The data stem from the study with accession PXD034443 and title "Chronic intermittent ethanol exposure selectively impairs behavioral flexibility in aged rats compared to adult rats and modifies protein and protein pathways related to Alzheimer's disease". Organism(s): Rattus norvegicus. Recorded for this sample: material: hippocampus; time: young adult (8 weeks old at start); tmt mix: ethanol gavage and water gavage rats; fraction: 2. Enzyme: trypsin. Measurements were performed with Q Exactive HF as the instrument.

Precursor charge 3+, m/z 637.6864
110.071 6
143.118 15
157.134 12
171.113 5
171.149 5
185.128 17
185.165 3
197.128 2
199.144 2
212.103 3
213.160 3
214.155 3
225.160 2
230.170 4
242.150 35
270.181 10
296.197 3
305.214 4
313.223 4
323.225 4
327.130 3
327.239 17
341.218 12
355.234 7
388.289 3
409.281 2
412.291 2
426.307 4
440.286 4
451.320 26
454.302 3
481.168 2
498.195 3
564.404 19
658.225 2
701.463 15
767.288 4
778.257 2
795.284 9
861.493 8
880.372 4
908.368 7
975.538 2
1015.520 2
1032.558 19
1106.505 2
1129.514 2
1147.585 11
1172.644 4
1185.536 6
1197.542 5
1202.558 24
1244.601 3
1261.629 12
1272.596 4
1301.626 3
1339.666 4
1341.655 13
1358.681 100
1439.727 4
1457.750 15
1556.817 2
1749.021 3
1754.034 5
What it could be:
* LAGIVVPNDGNC(cam)HLK(tmtpro) (almost certain)
Mods: carbamidomethylation on C12 and a TMTpro tag on K15; Calculated mass: 1910.0369 Da; Mass error: +0.3 ppm; Share of listed intensity explained: 79%; Backbone bonds with an ion: 13 of 14; Protein: Integrin beta (Itgb8, A0ABK0L719); Residues: 296-310; Protein's organism: Rattus norvegicus; Order not fixed by the main ion series: L1-A2
Peak identities: 110.07 (H immonium) | 143.12 (internal GI-CO) | 157.13 (a2) | 171.11 (internal GI) | 171.15 (internal VV-CO) | 185.13 (b2) | 185.17 (internal IV-CO) | 197.13 (internal VP) | 199.14 (internal VV) | 212.10 (internal PN) | 213.16 (internal IV) | 214.16 (a3) | 242.15 (b3) | 270.18 (internal GIV) | 296.20 (internal VVP) | 305.21 (cleaved tag) | 327.13 (internal PND) | 327.24 (a4) | 341.22 (internal AGIV) | 355.23 (b4) | 409.28 (internal IVVP) | 426.31 (a5) | 451.32 (y1) | 454.30 (b5) | 498.20 (internal PNDGN) | 564.40 (y2) | 658.23 (internal PNDGNC(cam)) | 701.46 (y3) | 861.49 (y4) | 975.54 (y5) | 1032.56 (y6) | 1147.59 (y7) | 1244.60 (y8-NH3) | 1261.63 (y8) | 1341.66 (y9-NH3) | 1358.68 (y9) | 1439.73 (y10-H2O) | 1457.75 (y10) | 1556.82 (y11)